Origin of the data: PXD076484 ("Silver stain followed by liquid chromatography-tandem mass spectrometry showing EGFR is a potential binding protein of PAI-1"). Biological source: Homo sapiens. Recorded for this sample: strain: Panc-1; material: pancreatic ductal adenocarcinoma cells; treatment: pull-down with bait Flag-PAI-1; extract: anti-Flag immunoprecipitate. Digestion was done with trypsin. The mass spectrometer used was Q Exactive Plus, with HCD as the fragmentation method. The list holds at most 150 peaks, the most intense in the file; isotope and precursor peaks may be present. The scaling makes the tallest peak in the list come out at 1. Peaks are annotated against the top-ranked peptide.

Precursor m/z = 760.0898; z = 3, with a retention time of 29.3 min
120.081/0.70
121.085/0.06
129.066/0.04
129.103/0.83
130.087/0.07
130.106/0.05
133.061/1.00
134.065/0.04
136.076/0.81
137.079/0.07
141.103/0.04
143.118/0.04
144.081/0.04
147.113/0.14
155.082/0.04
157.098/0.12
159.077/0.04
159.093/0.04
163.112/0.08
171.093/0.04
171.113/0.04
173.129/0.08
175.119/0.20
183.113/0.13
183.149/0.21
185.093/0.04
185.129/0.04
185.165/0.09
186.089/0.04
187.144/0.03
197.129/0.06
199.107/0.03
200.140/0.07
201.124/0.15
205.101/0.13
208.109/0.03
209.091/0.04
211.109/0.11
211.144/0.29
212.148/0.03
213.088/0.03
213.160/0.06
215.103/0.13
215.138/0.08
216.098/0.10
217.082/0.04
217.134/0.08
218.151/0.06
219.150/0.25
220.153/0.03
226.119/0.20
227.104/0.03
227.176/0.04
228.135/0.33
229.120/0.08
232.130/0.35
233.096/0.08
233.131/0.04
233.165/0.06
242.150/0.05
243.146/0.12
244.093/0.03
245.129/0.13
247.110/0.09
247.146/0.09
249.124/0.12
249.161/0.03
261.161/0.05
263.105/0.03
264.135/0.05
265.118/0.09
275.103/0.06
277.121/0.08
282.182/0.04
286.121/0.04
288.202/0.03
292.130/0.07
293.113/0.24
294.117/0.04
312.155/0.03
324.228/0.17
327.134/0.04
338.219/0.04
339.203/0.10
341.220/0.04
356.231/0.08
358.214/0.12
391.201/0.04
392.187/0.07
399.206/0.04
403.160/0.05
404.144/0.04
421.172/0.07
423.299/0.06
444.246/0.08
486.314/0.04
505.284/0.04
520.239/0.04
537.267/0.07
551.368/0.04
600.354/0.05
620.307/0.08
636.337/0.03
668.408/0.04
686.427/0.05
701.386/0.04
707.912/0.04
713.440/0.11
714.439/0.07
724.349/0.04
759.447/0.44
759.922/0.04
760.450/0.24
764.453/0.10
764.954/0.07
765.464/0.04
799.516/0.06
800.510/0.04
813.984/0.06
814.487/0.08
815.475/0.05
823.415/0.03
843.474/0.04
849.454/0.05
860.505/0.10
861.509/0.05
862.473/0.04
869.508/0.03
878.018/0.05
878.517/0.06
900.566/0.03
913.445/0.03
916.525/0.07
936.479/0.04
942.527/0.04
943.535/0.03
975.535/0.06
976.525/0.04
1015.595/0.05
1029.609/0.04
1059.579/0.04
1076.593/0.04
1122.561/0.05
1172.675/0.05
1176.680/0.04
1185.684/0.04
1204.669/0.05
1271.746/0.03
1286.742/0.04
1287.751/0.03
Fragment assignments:
* 120.081 = Imm-F
* 121.085 = Imm-F iso1
* 133.061 = y1
* 134.065 = y1 iso1
* 136.076 = Imm-Y
* 137.079 = Imm-Y iso1
* 200.140 = a2
* 211.109 = b2-NH3
* 215.103 = y2-NH3
* 228.135 = b2
* 232.130 = y2
* 233.131 = y2 iso1
* 324.228 = internal-PLI
* 338.219 = b3-H2O
* 339.203 = b3-NH3
* 341.220 = internal-IVQ
* 356.231 = b3
* 358.214 = internal-PFL
* 391.201 = internal-VQY
* 403.160 = internal-QYE-H2O
* 421.172 = internal-QYE
* 423.299 = internal-PLIV
* 505.284 = internal-PFLF
* 520.239 = internal-VQYE
* 600.354 = b5
* 620.307 = internal-PFLFD
* 707.912 = b12++
* 713.440 = b6
* 714.439 = b6 iso1
* 764.453 = b13++
* 764.954 = b13++ iso1
* 813.984 = b14++
* 814.487 = b14++ iso1
* 843.474 = b7-NH3
* 860.505 = b7
* 861.509 = b7 iso1
* 869.508 = b15-NH3++
* 878.018 = b15++
* 878.517 = b15++ iso1
* 975.535 = b8
* 1076.593 = b9
* 1176.680 = a10
* 1204.669 = b10
Leading candidate: LNKPFLFDTKPLIVQYEVN
Conf.: 99%
Runners-up: none
Mods: none
Molecular formula: C109H168N24O29
Neutral mass: 2277.248 Da